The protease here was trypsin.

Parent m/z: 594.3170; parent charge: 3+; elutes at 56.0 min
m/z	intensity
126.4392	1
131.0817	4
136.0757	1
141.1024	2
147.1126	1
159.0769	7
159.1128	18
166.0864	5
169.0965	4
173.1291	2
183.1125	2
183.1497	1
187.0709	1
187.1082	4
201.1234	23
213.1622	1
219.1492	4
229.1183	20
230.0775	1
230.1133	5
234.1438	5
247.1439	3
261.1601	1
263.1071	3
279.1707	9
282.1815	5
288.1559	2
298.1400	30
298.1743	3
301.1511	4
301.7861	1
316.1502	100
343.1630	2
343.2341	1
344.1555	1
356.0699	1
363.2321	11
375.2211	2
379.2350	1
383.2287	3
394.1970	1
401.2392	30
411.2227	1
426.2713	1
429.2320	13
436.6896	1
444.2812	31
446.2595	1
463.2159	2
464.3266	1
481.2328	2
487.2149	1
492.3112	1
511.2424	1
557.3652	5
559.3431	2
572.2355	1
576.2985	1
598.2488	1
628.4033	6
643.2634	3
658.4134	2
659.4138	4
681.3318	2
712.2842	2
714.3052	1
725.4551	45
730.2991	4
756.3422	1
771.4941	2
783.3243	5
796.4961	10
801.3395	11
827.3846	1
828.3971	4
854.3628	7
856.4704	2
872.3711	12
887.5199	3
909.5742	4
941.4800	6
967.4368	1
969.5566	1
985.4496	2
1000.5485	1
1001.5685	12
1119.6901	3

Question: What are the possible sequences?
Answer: SAAAGEEGGAALAPALPISK
How sure: near certain, 99%

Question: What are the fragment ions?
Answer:
* 131.0817 = a2
* 147.1126 = y1
* 159.0769 = b2
* 230.1133 = b3
* 234.1438 = y2
* 282.1815 = int. LAP
* 298.1743 = int. PIS
* 301.1511 = b4
* 363.2321 = y7^2
* 379.2350 = int. PALP
* 426.2713 = y4-H2O
* 444.2812 = y4
* 487.2149 = b6
* 557.3652 = y5
* 598.2488 = b7-H2O
* 628.4033 = y6
* 712.2842 = b9-H2O
* 725.4551 = y7
* 730.2991 = b9
* 783.3243 = b10-H2O
* 796.4961 = y8
* 801.3395 = b10
* 854.3628 = b11-H2O
* 872.3711 = b11
* 909.5742 = y9
* 967.4368 = b12-H2O
* 985.4496 = b12

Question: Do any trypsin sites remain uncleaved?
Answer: No site was missed.

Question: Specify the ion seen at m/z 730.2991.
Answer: m/z 730.2991 is b9: the first 9 residues (SAAAGEEGG), charge 1+.